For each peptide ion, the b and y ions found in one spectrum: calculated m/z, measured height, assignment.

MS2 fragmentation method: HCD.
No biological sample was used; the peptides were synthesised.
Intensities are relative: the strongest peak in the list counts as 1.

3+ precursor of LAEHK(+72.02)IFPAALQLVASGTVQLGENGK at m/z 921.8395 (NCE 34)
147.113   0.10 y1,
185.128   0.21 b2,
204.134   0.12 y2,
318.177   0.29 y3,
447.220   0.10 y4,
451.230   0.06 b4,
456.253   0.10 b7(2+),
504.241   0.66 y5,
504.779   0.15 b8(2+),
540.298   0.26 b9(2+),
575.816   0.97 b10(2+),
617.325   0.42 y6,
632.358   0.34 b11(2+),
651.346   0.32 b5,
696.388   0.36 b12(2+),
745.384   0.28 y7,
752.930   0.36 b13(2+),
764.430   0.65 b6,
844.452   0.24 y8,
911.499   1.00 b7,
945.500   0.14 y9,
1002.521   0.49 y10,
1008.551   0.19 b8,
1079.588   0.26 b9,
1089.553   0.60 y11,
1150.625   0.92 b10,
1160.591   0.70 y12,
1259.659   0.40 y13,
1263.710   0.47 b11,
1372.743   0.14 y14,
1391.768   0.15 b12

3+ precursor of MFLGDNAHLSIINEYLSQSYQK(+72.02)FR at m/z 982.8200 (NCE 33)
175.119   0.31 y1,
279.116   0.25 b2,
322.187   0.17 y2,
392.200   0.08 b3,
522.303   0.22 y3,
543.755   0.03 b10(2+),
650.362   0.17 y4,
778.382   0.07 b14(2+),
813.425   0.30 y5,
886.388   0.11 b8,
900.457   0.51 y6,
999.472   0.12 b9,
1028.516   0.31 y7,
1086.504   0.17 b10,
1115.548   1.00 y8,
1199.588   0.15 b11,
1228.632   0.39 y9,
1312.672   0.16 b12,
1391.695   0.15 y10,
1426.715   0.05 b13,
1520.738   0.05 y11,
1555.757   0.06 b14,
1634.781   0.08 y12,
1718.821   0.04 b15,
1747.865   0.04 y13

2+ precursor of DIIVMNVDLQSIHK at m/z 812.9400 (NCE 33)
147.113   0.17 y1,
229.118   1.00 b2,
284.172   0.23 y2,
342.202   0.83 b3,
397.256   0.05 y3,
441.271   0.28 b4,
484.288   0.18 y4,
612.346   0.10 y5,
725.430   0.16 y6,
840.457   0.23 y7,
939.526   0.22 y8,
1053.569   0.42 y9,
1184.609   0.58 y10,
1283.678   0.29 y11,
1396.762   0.05 y12